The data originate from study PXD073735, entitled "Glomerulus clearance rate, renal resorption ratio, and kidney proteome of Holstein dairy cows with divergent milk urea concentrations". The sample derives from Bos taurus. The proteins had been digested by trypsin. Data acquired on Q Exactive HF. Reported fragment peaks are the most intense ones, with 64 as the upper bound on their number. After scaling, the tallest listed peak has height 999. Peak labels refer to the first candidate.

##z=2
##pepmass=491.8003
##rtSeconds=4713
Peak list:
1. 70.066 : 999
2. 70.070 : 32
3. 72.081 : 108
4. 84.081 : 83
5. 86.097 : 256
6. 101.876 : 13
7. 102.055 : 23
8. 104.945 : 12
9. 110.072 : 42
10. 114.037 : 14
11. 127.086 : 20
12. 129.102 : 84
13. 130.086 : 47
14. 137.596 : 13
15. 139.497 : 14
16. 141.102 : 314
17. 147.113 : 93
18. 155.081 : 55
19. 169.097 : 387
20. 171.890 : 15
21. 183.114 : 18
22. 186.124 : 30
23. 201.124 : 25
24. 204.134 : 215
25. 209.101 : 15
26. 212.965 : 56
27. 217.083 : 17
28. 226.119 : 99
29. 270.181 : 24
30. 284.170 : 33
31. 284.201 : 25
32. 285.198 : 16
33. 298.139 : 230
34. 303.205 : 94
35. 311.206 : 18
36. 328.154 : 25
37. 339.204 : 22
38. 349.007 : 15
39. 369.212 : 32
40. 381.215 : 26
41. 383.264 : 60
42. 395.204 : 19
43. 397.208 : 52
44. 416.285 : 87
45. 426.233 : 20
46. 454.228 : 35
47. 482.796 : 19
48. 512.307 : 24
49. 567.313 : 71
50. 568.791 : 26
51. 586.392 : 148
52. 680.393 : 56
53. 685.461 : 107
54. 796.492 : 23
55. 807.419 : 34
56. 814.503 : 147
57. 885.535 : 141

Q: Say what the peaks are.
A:
y1+: 147.11
y2+: 204.13
y3+: 303.21
y4+: 416.29
y6+: 586.39
y7+: 685.46
y8+: 814.50
y9+: 885.54
b2+: 169.10
b3+: 298.14
b4+: 397.21
b5+: 454.23
b6+: 567.31
b7+: 680.39
y1-H2O+: 129.10
y1-NH3+: 130.09
y2-H2O+: 186.12
y8-H2O+: 796.49
a2+: 141.10
a4+: 369.21
a5+: 426.23
precursor-H2O++: 482.80
int. VGI: 270.18
int. VGIL: 383.26
Imm-P: 70.07
Imm-V: 72.08
Imm-K-NH3: 84.08
Imm-L/I: 86.10
Imm-E: 102.06

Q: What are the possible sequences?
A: PAEVGILVGK (0.99)

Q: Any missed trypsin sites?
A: Count: 0.

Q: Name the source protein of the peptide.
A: Profilin-1 (PFN1, P02584), residues 45 to 54 (shared; other genes: 1).

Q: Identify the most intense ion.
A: For m/z 70.066, the assignment is Imm-P: the immonium ion of proline.

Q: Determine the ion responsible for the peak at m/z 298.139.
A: m/z 298.139 corresponds to b3+, i.e. the first 3 residues (PAE), charge 1+.